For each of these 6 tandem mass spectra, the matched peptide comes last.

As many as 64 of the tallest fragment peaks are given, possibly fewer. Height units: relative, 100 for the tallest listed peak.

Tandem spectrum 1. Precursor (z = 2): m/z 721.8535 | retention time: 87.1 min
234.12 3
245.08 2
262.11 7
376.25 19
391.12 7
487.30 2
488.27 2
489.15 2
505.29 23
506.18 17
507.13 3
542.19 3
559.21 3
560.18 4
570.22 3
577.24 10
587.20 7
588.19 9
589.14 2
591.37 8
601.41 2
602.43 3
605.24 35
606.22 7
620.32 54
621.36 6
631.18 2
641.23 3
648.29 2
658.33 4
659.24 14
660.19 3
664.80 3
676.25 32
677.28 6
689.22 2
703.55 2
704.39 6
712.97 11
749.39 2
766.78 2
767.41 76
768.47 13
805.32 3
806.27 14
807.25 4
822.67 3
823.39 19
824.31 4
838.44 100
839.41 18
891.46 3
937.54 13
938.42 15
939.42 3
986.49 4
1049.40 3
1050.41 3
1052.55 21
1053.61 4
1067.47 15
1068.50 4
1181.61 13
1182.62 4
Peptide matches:
1. NFEDVAFDEK(tmt), 99%
Labelled peaks:
234.12 3 a2+
245.08 2 b2-NH3+
262.11 7 b2+
376.25 19 y1+
391.12 7 b3+
487.30 2 y2-H2O+
488.27 2 none
489.15 2 b4-NH3+
505.29 23 y2+
506.18 17 b4+
507.13 3 b4+ 13C
542.19 3 none
559.21 3 none
560.18 4 none
570.22 3 none
577.24 10 a5+
587.20 7 b5-H2O+
588.19 9 b5-NH3+
589.14 2 b5-NH3+ 13C
591.37 8 y8++
601.41 2 none
602.43 3 none
605.24 35 b5+
606.22 7 b5+ 13C
620.32 54 y3+
621.36 6 y3+ 13C
631.18 2 none
641.23 3 none
648.29 2 a6+
658.33 4 b6-H2O+
659.24 14 b6-NH3+
660.19 3 b6-NH3+ 13C
664.80 3 y9++
676.25 32 b6+
677.28 6 b6+ 13C
689.22 2 none
703.55 2 none
704.39 6 none
712.97 11 precursor-H2O++
749.39 2 y4-H2O+
766.78 2 none
767.41 76 y4+
768.47 13 y4+ 13C
805.32 3 b7-H2O+
806.27 14 b7-NH3+
807.25 4 b7-NH3+ 13C
822.67 3 none
823.39 19 b7+
824.31 4 b7+ 13C
838.44 100 y5+
839.41 18 y5+ 13C
891.46 3 none
937.54 13 y6+
938.42 15 b8+
939.42 3 b8+ 13C
986.49 4 none
1049.40 3 b9-H2O+
1050.41 3 b9-NH3+
1052.55 21 y7+
1053.61 4 y7+ 13C
1067.47 15 b9+
1068.50 4 b9+ 13C
1181.61 13 y8+
1182.62 4 y8+ 13C

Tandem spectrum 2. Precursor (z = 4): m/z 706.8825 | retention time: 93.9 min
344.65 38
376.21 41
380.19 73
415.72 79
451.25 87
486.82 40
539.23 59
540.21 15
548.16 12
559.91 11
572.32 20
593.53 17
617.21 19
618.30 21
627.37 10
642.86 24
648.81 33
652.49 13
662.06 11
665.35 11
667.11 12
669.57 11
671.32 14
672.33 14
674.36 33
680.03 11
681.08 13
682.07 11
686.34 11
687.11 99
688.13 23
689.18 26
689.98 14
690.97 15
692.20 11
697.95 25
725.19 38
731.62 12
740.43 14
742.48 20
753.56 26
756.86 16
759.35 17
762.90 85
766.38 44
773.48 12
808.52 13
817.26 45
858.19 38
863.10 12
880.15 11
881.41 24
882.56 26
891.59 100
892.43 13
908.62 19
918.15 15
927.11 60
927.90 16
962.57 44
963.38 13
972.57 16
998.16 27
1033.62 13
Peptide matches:
1. (tmt)-SSAAAAAAAAAGQIHHVTQN(deam)GGLYK(tmt), 95%
Labelled peaks:
344.65 38 none
376.21 41 y1+
380.19 73 none
415.72 79 none
451.25 87 none
486.82 40 none
539.23 59 y2+
540.21 15 y2+ 13C
548.16 12 none
559.91 11 none
572.32 20 none
593.53 17 none
617.21 19 b5+
618.30 21 none
627.37 10 none
642.86 24 none
648.81 33 b19+++
652.49 13 y3+
662.06 11 none
665.35 11 none
667.11 12 none
669.57 11 none
671.32 14 b14++
672.33 14 none
674.36 33 none
680.03 11 none
681.08 13 none
682.07 11 none
686.34 11 none
687.11 99 b20+++
688.13 23 none
689.18 26 none
689.98 14 none
690.97 15 none
692.20 11 none
697.95 25 none
725.19 38 b22+++
731.62 12 none
740.43 14 none
742.48 20 none
753.56 26 none
756.86 16 none
759.35 17 b7+
762.90 85 b23+++
766.38 44 y5+
773.48 12 none
808.52 13 b16++
817.26 45 b24+++
858.19 38 b17++
863.10 12 y13++
880.15 11 none
881.41 24 y6+
882.56 26 none
891.59 100 y14++
892.43 13 none
908.62 19 b18++
918.15 15 none
927.11 60 y15++
927.90 16 none
962.57 44 y16++
963.38 13 none
972.57 16 b19++ or b10+
998.16 27 y17++
1033.62 13 y18++

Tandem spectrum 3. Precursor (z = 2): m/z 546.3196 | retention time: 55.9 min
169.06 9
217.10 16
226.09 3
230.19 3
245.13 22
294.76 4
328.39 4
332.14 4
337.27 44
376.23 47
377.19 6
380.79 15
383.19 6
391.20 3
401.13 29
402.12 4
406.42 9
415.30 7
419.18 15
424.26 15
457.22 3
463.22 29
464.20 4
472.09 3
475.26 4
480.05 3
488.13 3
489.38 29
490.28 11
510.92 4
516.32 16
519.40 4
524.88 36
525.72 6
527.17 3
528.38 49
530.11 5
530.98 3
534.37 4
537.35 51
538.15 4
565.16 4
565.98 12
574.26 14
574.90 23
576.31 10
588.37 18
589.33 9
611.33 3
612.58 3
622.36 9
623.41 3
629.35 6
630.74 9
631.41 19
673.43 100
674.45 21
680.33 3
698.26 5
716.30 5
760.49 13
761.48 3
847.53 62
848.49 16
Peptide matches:
1. IMSSPLSK(tmt), 99%
Labelled peaks:
169.06 9 none
217.10 16 a2+
226.09 3 none
230.19 3 none
245.13 22 b2+
294.76 4 none
328.39 4 none
332.14 4 b3+
337.27 44 y4++
376.23 47 y1+
377.19 6 y1+ 13C
380.79 15 y5++
383.19 6 none
391.20 3 a4+
401.13 29 b4-H2O+
402.12 4 b4-H2O+ 13C
406.42 9 none
415.30 7 none
419.18 15 b4+
424.26 15 y6++
457.22 3 none
463.22 29 y2+
464.20 4 y2+ 13C
472.09 3 none
475.26 4 none
480.05 3 none
488.13 3 none
489.38 29 none
490.28 11 none
510.92 4 none
516.32 16 b5+
519.40 4 none
524.88 36 none
525.72 6 none
527.17 3 none
528.38 49 none
530.11 5 none
530.98 3 none
534.37 4 none
537.35 51 precursor-H2O++
538.15 4 none
565.16 4 none
565.98 12 none
574.26 14 none
574.90 23 none
576.31 10 y3+
588.37 18 none
589.33 9 none
611.33 3 b6-H2O+
612.58 3 none
622.36 9 none
623.41 3 none
629.35 6 b6+
630.74 9 none
631.41 19 none
673.43 100 y4+
674.45 21 y4+ 13C
680.33 3 none
698.26 5 b7-H2O+
716.30 5 b7+
760.49 13 y5+
761.48 3 y5+ 13C
847.53 62 y6+
848.49 16 y6+ 13C

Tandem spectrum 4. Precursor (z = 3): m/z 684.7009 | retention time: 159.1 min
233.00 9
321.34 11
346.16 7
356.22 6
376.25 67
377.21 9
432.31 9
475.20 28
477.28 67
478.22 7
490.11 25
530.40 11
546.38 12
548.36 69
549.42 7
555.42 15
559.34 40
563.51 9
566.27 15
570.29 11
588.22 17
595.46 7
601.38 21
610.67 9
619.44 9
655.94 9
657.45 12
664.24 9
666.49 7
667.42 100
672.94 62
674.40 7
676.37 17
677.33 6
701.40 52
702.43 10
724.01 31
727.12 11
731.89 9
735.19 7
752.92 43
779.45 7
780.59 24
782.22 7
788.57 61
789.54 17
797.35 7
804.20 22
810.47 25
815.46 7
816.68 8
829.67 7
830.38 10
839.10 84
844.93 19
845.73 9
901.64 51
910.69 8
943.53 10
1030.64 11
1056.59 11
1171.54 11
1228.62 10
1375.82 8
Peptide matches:
1. TMLELLNQLDGFEATK(tmt), 99%
Labelled peaks:
233.00 9 b2+
321.34 11 none
346.16 7 b3+
356.22 6 none
376.25 67 y1+
377.21 9 y1+ 13C
432.31 9 none
475.20 28 b4+
477.28 67 y2+
478.22 7 y2+ 13C
490.11 25 none
530.40 11 y3-H2O+
546.38 12 y8-H2O++
548.36 69 y3+
549.42 7 y3+ 13C
555.42 15 y8++
559.34 40 none
563.51 9 none
566.27 15 none
570.29 11 b5-H2O+
588.22 17 b5+
595.46 7 none
601.38 21 none
610.67 9 none
619.44 9 y9++
655.94 9 none
657.45 12 none
664.24 9 none
666.49 7 none
667.42 100 y10-H2O++
672.94 62 none
674.40 7 none
676.37 17 y10++
677.33 6 none
701.40 52 b6+
702.43 10 b6+ 13C
724.01 31 y11-H2O++
727.12 11 none
731.89 9 none
735.19 7 none
752.92 43 b13++
779.45 7 b14-H2O++
780.59 24 y12-H2O++
782.22 7 none
788.57 61 b14++
789.54 17 none
797.35 7 b7-H2O+
804.20 22 none
810.47 25 none
815.46 7 b7+
816.68 8 none
829.67 7 none
830.38 10 none
839.10 84 b15++
844.93 19 y13-H2O++
845.73 9 none
901.64 51 y14-H2O++
910.69 8 y14++
943.53 10 b8+
1030.64 11 none
1056.59 11 b9+
1171.54 11 b10+
1228.62 10 b11+
1375.82 8 b12+

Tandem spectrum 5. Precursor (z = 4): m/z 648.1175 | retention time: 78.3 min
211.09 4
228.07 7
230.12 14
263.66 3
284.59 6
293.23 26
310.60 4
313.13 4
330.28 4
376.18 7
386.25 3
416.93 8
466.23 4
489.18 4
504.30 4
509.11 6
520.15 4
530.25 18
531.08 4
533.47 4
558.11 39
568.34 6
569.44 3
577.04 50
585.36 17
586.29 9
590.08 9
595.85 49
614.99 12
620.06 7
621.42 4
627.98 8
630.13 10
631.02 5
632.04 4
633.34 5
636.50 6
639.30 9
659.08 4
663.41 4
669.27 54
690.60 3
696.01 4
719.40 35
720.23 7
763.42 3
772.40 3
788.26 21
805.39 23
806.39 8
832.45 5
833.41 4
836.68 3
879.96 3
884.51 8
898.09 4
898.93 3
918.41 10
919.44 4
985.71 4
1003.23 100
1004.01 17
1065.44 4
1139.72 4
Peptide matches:
1. NLK(tmt)PIK(tmt)PM(ox)QFLGDEETVR, 99%
Labelled peaks:
211.09 4 b2-NH3+
228.07 7 b2+
230.12 14 none
263.66 3 none
284.59 6 none
293.23 26 b3++
310.60 4 none
313.13 4 none
330.28 4 none
376.18 7 none
386.25 3 none
416.93 8 none
466.23 4 none
489.18 4 none
504.30 4 y4+
509.11 6 none
520.15 4 none
530.25 18 none
531.08 4 none
533.47 4 y9++
558.11 39 b10+++
568.34 6 b3-NH3+
569.44 3 none
577.04 50 b6++
585.36 17 b3+
586.29 9 none
590.08 9 none
595.85 49 b11+++
614.99 12 b12+++
620.06 7 none
621.42 4 none
627.98 8 none
630.13 10 none
631.02 5 none
632.04 4 none
633.34 5 y5+
636.50 6 none
639.30 9 none
659.08 4 none
663.41 4 none
669.27 54 y15+++
690.60 3 none
696.01 4 none
719.40 35 y12++
720.23 7 none
763.42 3 none
772.40 3 none
788.26 21 y16+++ or y7-NH3+
805.39 23 y7+
806.39 8 y7+ 13C
832.45 5 none
833.41 4 none
836.68 3 b10++
879.96 3 none
884.51 8 b11-NH3++ or b11-H2O++
898.09 4 y13++
898.93 3 none
918.41 10 y8+
919.44 4 y8+ 13C
985.71 4 none
1003.23 100 y15++
1004.01 17 none
1065.44 4 y9+
1139.72 4 none

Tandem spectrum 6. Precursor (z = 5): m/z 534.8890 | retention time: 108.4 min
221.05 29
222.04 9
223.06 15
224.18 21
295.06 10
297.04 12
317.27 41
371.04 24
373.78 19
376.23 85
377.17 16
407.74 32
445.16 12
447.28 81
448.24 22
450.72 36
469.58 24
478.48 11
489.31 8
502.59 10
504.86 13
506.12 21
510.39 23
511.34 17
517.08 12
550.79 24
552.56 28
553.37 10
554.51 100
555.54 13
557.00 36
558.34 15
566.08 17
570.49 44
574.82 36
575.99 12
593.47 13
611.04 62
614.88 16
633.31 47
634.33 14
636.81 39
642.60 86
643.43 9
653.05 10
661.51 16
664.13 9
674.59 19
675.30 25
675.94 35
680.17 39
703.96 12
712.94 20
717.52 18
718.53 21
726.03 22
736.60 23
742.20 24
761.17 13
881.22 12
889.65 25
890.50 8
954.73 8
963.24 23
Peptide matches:
1. (tmt)-LGEHNIDVLEGNEQFIN(deam)AAK(tmt), 90%
Labelled peaks:
221.05 29 none
222.04 9 none
223.06 15 none
224.18 21 none
295.06 10 none
297.04 12 none
317.27 41 y4++
371.04 24 none
373.78 19 none
376.23 85 y1+
377.17 16 y1+ 13C
407.74 32 none
445.16 12 none
447.28 81 y2+
448.24 22 y2+ 13C
450.72 36 none
469.58 24 none
478.48 11 none
489.31 8 none
502.59 10 none
504.86 13 b7++
506.12 21 none
510.39 23 none
511.34 17 none
517.08 12 none
550.79 24 none
552.56 28 none
553.37 10 none
554.51 100 b8++
555.54 13 none
557.00 36 none
558.34 15 none
566.08 17 none
570.49 44 none
574.82 36 none
575.99 12 none
593.47 13 none
611.04 62 b9++
614.88 16 none
633.31 47 y4+
634.33 14 y4+ 13C
636.81 39 none
642.60 86 none
643.43 9 none
653.05 10 none
661.51 16 y10++
664.13 9 none
674.59 19 none
675.30 25 b10++
675.94 35 none
680.17 39 none
703.96 12 b11++
712.94 20 none
717.52 18 none
718.53 21 none
726.03 22 y11++
736.60 23 none
742.20 24 none
761.17 13 b12++
881.22 12 none
889.65 25 y14++ or b14++
890.50 8 none
954.73 8 b15-NH3++
963.24 23 b15++

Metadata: Sample organism: Homo sapiens. The sample: strain: SH-SY5Y; material: cell lysate; extract: streptavidin enrichment of probe-labelled proteins. Protease: trypsin. Spectra were acquired by CID fragmentation; the instrument was Orbitrap Fusion Lumos. Fragment tolerance: 0.5 m/z.